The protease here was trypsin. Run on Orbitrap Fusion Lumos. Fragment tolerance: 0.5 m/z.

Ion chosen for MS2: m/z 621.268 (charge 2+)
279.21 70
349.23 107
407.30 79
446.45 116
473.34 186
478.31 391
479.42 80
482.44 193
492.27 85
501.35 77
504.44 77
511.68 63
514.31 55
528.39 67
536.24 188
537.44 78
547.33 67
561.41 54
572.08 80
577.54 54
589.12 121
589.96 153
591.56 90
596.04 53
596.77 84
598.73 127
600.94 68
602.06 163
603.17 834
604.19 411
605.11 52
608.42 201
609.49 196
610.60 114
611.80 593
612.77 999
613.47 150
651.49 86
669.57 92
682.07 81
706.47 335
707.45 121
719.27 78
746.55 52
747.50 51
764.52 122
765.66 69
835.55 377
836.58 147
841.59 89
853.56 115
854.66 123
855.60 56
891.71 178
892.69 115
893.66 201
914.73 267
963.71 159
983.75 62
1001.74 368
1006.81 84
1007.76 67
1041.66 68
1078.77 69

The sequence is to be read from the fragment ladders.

In neutral form, the 2+ precursor at m/z 621.268 has a mass of 1240.521 Da.

y-ion series, C-terminus onward, starting at 19.018 (water plus a proton):
y ion 349.23: +330.21 = an open gap
y ion 478.31: +129.08 = E
y ion 591.56: +113.25 = L/I
y ion 706.47: +114.91 = D
y ion 835.55: +129.08 = E
y ion 963.71: +128.16 = K/Q
y ion 1078.77: +115.06 = D
Last y -> MH+ (whole peptide): 162.76 = Y

We read the b series from the N-terminus, starting from a proton (1.007):
b2 279.21: +278.20 = maybe D + Y, or F + M, or M + M(+15.99); order not shown
b3 407.30: +128.09 = K/Q
b4 536.24: +128.94 = E
b5 651.49: +115.25 = D
b6 764.52: +113.03 = L/I
b7 893.66: +129.14 = E
From the last b ion up to MH+ less water: 329.86 = an open gap

Partial sequence: YD(K/Q)EDLE{330.21}. Read L as L or I.

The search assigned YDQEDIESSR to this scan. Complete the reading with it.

SSR weighs 330.165, for the gap of 330.21.
The whole peptide comes to 1240.521 Da, against 1240.521 measured.

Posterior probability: 0.99
Ions assigned: b2 = 279.21, y3 = 349.23, b3 = 407.30, y4 = 478.31, y4 iso1 = 479.42, y8^2+ = 482.44, b4 = 536.24, y5 = 591.56, precursor-H2O^2+ = 611.80, b5 = 651.49, y6 = 706.47, y6 iso1 = 707.45, b6-H2O = 746.55, b6 = 764.52, b6 iso1 = 765.66, y7 = 835.55, y7 iso1 = 836.58, b7 = 893.66, y8 = 963.71, y9 = 1078.77